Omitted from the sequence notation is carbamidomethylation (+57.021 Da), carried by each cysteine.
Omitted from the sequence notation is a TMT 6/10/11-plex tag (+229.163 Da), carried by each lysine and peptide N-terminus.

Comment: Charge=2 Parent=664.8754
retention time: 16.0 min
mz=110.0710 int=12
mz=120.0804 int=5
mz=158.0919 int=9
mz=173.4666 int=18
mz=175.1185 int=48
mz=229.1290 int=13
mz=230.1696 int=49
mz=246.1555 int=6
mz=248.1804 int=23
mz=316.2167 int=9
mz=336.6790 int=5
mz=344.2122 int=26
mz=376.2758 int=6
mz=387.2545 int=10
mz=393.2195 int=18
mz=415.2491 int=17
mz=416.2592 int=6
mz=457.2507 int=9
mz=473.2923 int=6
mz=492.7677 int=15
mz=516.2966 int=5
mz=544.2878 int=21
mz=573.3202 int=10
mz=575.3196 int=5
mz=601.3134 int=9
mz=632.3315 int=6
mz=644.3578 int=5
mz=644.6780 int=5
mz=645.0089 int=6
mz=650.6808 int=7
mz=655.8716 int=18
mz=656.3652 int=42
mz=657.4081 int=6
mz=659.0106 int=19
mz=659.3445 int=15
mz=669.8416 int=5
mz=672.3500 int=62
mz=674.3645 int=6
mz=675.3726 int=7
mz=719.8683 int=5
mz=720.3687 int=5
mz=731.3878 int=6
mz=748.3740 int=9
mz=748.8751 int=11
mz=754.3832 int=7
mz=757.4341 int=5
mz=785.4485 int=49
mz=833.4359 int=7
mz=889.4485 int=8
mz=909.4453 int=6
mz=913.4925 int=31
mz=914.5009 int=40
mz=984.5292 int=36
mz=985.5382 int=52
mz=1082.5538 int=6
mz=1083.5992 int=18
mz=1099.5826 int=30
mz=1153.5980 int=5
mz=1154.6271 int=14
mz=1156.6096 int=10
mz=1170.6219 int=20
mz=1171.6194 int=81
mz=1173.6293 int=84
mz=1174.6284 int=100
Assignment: NAEGAIQAVAR
Match probability: 0.99
Not ruled out: nothing close
Molecular formula: C53[13C]4H98N17[15N]O18
Monoisotopic mass: 1327.7411 Da
Precursor error: -3.7 ppm
Share of listed intensity explained: 46%
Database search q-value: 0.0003
From protein: AP-1 complex subunit gamma (CTHT_0067850, G0SGW9)
Protein's organism: Chaetomium thermophilum
Precursor neutral mass: 1327.736 Da
Order not fixed by the main ion series: I6-Q7
What each peak is:
m/z 158.0919: y1-NH3
m/z 175.1185: y1
m/z 229.1290: y2-NH3
m/z 230.1696: tag ion
m/z 246.1555: y2
m/z 316.2167: a1
m/z 344.2122: b1
m/z 387.2545: a2
m/z 415.2491: b2
m/z 416.2592: y4
m/z 516.2966: a3
m/z 544.2878: b3
m/z 573.3202: a4
m/z 601.3134: b4
m/z 644.3578: a5
m/z 655.8716: precursor-H2O(2+)
m/z 656.3652: precursor-NH3(2+)
m/z 657.4081: y6
m/z 672.3500: b5
m/z 913.4925: b7
m/z 914.5009: y9
m/z 984.5292: b8
m/z 985.5382: y10
m/z 1083.5992: b9
m/z 1154.6271: b10

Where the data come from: The sample derives from Thermochaetoides thermophila. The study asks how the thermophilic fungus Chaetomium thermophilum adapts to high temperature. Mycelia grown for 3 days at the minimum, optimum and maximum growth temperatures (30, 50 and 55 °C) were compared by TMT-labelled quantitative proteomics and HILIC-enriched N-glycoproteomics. Recorded for this sample: strain: CGMCC 3.17990; material: mycelium; medium: CCM medium; time: 3 days growth; temperature: 30, 50 and 55 °C mixed in one TMT set; fraction: 1. Cleavage enzyme: trypsin. Instrument used: Q Exactive Plus. Fragmentation used: HCD.